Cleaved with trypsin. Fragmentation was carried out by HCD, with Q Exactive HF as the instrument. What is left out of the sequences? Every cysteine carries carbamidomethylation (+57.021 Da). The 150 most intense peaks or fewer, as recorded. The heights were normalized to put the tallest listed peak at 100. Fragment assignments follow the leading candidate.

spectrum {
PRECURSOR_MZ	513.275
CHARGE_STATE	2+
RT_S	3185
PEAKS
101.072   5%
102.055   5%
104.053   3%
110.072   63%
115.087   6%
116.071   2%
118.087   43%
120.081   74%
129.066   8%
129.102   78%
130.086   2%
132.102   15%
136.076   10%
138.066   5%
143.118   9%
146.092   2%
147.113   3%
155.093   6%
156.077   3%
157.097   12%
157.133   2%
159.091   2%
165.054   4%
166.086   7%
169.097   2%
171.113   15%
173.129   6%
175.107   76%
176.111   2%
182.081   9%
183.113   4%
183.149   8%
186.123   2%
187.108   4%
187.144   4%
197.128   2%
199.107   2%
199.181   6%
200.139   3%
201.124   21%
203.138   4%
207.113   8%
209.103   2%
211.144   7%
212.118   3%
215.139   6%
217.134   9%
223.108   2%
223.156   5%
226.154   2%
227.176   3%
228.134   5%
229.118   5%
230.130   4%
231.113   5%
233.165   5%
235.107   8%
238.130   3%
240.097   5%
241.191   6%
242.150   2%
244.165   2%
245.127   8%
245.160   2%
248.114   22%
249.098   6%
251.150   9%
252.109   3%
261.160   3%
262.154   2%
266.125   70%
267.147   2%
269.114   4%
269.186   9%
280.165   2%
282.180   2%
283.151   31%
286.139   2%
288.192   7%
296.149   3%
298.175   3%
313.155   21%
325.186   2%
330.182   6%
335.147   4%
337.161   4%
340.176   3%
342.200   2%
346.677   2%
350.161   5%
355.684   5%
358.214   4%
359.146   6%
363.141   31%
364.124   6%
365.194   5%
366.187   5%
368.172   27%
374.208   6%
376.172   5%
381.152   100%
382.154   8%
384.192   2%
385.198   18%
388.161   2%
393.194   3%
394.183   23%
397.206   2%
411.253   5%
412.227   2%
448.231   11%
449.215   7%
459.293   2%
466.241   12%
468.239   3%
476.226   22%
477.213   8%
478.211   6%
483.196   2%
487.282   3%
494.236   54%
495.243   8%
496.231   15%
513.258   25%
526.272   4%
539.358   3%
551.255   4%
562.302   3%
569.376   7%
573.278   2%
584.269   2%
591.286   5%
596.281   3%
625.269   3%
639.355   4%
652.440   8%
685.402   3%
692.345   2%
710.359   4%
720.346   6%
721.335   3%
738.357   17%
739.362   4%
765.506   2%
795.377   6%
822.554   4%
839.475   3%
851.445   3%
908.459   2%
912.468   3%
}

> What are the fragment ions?
m/z 118.09: y1
m/z 175.11: y2
m/z 288.19: y3
m/z 381.15: b3
m/z 494.24: b4
m/z 591.29: b5
m/z 296.15: b5 2+
m/z 738.36: b6
m/z 851.45: b7
m/z 908.46: b8
m/z 157.10: y2-H2O
m/z 363.14: b3-H2O
m/z 364.12: b3-NH3
m/z 476.23: b4-H2O
m/z 477.21: b4-NH3
m/z 573.28: b5-H2O
m/z 720.35: b6-H2O
m/z 721.34: b6-NH3
m/z 102.06: a1
m/z 466.24: a4
m/z 710.36: a6
m/z 143.12: int. LG-CO
m/z 171.11: int. LG
m/z 183.15: int. IP-CO
m/z 211.14: int. IP
m/z 217.13: int. PF-CO
m/z 223.16: int. HI-CO
m/z 233.17: int. FL-CO
m/z 245.13: int. PF
m/z 251.15: int. HI
m/z 252.11: int. NH
m/z 261.16: int. FL
m/z 358.21: int. IPF
m/z 365.19: int. NHI
m/z 110.07: imm(H)
m/z 120.08: imm(F)
m/z 176.11: y2 isotope
m/z 382.15: b3 isotope
m/z 495.24: b4 isotope
m/z 739.36: b6 isotope

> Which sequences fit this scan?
{"ENHIPFLGV": "confident"}

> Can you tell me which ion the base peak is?
The ion b3 accounts for m/z 381.152: the first 3 residues (ENH), charge 1+.

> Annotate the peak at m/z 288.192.
At m/z 288.192 the ion is y3, which denotes the last 3 residues (LGV), charge 1+.